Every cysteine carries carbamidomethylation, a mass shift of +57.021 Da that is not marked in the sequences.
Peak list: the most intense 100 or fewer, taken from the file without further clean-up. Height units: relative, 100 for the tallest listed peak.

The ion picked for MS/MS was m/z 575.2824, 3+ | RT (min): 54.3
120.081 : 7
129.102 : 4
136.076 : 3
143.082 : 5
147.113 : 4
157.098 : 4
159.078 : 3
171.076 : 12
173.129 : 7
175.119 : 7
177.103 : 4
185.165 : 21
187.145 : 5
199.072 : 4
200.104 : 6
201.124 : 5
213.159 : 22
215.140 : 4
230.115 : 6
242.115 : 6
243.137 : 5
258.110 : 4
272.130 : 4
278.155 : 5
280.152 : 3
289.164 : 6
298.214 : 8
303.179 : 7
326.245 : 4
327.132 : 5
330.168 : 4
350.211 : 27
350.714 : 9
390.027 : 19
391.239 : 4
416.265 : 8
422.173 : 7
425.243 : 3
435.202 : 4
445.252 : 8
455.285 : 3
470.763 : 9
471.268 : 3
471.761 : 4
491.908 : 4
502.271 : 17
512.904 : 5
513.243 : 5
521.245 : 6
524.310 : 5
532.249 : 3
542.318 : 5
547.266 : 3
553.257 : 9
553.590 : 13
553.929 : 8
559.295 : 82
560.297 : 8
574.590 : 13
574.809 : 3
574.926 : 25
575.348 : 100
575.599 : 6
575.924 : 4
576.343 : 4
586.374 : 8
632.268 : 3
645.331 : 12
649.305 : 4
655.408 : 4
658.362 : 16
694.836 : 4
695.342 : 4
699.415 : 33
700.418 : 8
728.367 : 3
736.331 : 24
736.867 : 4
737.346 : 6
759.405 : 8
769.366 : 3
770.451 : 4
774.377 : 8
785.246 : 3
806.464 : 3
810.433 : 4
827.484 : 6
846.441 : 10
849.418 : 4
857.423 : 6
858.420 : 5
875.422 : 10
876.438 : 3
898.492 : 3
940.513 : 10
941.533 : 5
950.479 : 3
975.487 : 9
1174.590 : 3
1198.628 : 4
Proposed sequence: YRDPLETLSQVCDK (prob. 90%)
Mods: only the fixed ones | Calculated mass: 1722.8247 Da | Backbone bonds with an ion: 10 of 13 | Precursor neutral mass: 1722.825 Da
Annotation:
- 736.331: y6
- 645.331: b5
- 875.422: b7
- 774.377: b6
- 422.173: y3
- 521.245: y4
- 857.423: b7-H2O
- 858.420: b7-H2O+i
- 129.102: y1-H2O
- 147.113: y1
- 649.305: y5
- 849.418: y7
- 435.202: b3
- 1174.590: y10-H2O
- 632.268: y5-NH3
- 532.249: b4
- 950.479: y8
- 136.076: immonium Y
Likely co-fragmented peptide: IVLESLQDTQAQESTVGGGVNR (4+, m/z 576.05): y1 175.119, b2 213.159, y2 289.164, b3 326.245, y4 445.252, b4 455.285, y5 502.271, b5 542.318, y6 559.295, b6 655.408, y7 658.362, y9 846.441, b8 898.492, y10 975.487, b11 1198.628

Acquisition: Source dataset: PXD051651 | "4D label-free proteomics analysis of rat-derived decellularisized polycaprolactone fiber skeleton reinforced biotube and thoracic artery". Organism(s): Rattus norvegicus. Sample details: material: decellularized polycaprolactone fiber reinforced biotube. Proteolysis: trypsin. How were the spectra acquired? On Orbitrap Fusion, using HCD.